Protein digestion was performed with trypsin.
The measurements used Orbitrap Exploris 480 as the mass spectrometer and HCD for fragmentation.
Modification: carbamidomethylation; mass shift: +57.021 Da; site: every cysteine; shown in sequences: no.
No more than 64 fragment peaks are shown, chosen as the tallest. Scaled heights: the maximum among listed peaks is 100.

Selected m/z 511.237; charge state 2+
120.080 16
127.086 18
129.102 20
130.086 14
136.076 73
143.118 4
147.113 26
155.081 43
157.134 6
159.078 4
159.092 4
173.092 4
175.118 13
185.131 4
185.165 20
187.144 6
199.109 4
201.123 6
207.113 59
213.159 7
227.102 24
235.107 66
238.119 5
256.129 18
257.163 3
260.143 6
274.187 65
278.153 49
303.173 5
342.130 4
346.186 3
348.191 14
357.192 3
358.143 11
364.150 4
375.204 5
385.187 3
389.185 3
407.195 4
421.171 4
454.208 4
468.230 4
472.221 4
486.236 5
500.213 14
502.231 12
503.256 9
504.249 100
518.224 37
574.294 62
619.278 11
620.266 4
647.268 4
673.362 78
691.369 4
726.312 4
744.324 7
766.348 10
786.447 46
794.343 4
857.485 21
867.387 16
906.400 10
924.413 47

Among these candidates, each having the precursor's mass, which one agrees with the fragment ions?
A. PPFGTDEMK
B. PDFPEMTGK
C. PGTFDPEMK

Option C, PGTFDPEMK. The b and y ion matches total 5 for A, 2 for B and 12 for C.

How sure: confident
Peak identities:
504.249: y4
278.153: y2
924.413: y8
155.081: b2
518.224: b5
147.113: y1
227.102: internal-PE
129.102: y1-H2O
127.086: a2
256.129: b3
867.387: y7
120.080: imm F
500.213: b5-H2O
130.086: y1-NH3
502.231: parent-H2O^2+
358.143: internal-PEM
619.278: y5
766.348: y6
906.400: y8-H2O
744.324: b7
260.143: y2-H2O
486.236: y4-H2O
238.119: b3-H2O
342.130: internal-DPE
726.312: b7-H2O
364.150: internal-TFD
407.195: y3
159.078: internal-GT
421.171: internal-GTFD
199.109: internal-PE-CO
385.187: b4-H2O
389.185: y3-H2O